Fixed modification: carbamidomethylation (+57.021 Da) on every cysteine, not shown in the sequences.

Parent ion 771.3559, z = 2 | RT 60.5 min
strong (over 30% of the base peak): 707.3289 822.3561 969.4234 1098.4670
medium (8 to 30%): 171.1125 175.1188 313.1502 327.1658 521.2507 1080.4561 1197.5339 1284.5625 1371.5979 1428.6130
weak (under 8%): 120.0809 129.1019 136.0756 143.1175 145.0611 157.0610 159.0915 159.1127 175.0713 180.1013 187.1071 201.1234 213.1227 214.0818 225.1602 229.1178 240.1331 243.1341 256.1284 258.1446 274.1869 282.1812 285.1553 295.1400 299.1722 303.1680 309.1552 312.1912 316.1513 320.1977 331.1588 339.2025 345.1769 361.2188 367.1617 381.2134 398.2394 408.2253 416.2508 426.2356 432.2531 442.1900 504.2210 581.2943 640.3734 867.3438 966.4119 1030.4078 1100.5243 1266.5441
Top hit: IGSSVEFDWCSVR
Estimated probability: 0.99
Modified residues: only the fixed ones | Formula: C67H100N18O22S | Theoretical neutral mass: 1540.6980 Da | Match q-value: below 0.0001 | Protein's organism: Sordaria macrospora | Neutral mass: 1540.697 Da | Order not fixed by the main ion series: none
Assignments: imm(F) = 120.08; a2 = 143.12; internal GS = 145.06; internal SS-H2O = 157.06; imm(W) = 159.09; internal SV-CO = 159.11; b2 = 171.11; internal SS = 175.07; y1 = 175.12; internal SV = 187.11; internal VE-CO = 201.12; internal VE = 229.12; b3-H2O = 240.13; b3 = 258.14; y2 = 274.19; internal SVE = 316.15; b4-H2O = 327.17; internal GSSV = 331.16; b4 = 345.18; y3 = 361.22; b5-H2O = 426.24; y4-NH3 = 504.22; y4 = 521.25; y5 = 707.33; y6 = 822.36; y7 = 969.42; y8-H2O = 1080.46; y8 = 1098.47; y9 = 1197.53; y10-H2O = 1266.54; y10 = 1284.56; y11 = 1371.60; y12 = 1428.61

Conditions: Source species: Sordaria macrospora. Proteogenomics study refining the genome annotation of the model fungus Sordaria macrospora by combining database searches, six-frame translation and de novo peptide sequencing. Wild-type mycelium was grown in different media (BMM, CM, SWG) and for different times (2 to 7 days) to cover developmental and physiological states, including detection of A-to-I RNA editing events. Protease used: trypsin.